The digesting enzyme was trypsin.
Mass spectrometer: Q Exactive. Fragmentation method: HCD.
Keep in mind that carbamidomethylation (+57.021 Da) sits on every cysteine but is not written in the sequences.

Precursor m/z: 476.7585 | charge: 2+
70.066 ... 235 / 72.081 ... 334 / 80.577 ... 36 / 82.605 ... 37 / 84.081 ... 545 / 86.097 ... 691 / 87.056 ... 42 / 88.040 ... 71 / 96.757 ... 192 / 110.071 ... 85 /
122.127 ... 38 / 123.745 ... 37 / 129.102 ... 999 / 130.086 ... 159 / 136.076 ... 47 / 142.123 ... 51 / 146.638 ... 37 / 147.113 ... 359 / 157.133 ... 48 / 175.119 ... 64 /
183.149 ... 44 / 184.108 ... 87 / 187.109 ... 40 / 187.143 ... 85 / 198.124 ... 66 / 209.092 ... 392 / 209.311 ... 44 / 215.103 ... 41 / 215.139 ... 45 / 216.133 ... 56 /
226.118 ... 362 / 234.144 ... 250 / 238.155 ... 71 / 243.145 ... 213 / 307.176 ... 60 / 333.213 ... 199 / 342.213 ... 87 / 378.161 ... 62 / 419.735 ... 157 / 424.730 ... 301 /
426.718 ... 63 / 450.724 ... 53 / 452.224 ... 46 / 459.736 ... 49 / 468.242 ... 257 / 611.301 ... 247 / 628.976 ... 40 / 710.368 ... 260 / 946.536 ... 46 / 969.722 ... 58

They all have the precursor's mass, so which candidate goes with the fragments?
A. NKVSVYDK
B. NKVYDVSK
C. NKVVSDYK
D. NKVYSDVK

B

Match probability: 0.99
Ion assignments: 129.102: y1-H2O, 84.081: immonium K-NH3, 226.118: b2-NH3, 147.113: y1, 72.081: immonium V, 710.368: y6, 468.242: precursor-NH3²⁺, 234.144: y2, 611.301: y5, 243.145: b2, 333.213: y3, 130.086: y1-NH3, 419.735: y7²⁺, 342.213: b3, 88.040: immonium D, 216.133: y2-H2O, 136.076: immonium Y, 87.056: a1